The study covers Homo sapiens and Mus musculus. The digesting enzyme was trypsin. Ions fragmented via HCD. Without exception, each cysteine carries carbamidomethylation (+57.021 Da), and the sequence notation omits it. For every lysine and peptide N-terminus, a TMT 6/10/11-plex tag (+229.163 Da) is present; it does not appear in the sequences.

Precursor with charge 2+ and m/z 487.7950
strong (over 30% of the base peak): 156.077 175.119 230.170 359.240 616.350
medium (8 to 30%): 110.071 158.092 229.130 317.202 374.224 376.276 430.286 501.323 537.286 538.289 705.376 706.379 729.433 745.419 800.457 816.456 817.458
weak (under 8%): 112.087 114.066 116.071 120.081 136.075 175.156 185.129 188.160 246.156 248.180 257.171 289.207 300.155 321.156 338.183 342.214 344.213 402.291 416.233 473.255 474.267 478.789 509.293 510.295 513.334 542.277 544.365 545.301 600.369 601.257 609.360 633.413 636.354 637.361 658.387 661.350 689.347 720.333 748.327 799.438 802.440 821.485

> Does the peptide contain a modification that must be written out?
The answer is no.

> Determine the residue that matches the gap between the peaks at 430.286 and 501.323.
The distance between the peaks is 71.037, which fits the residue mass of alanine (A), 71.037.

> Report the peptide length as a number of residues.
A total of 7 residues.

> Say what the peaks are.
* 175.119 = y1
* 246.156 = y2
* 359.240 = y3
* 474.267 = y4
* 545.301 = y5
* 658.387 = y6
* 317.202 = b1
* 430.286 = b2
* 501.323 = b3
* 616.350 = b4
* 729.433 = b5
* 158.092 = y1-NH3
* 229.130 = y2-NH3
* 342.214 = y3-NH3
* 289.207 = a1
* 402.291 = a2
* 478.789 = parent-H2O^2
* 185.129 = internal-LA
* 300.155 = internal-LAD
* 112.087 = immonium R-NH3
* 230.170 = tag ion

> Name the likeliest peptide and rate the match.
1) SLADIAR | 99%

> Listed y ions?
y1, y2, y3, y4, y5 and y6.

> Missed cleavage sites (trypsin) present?
Zero.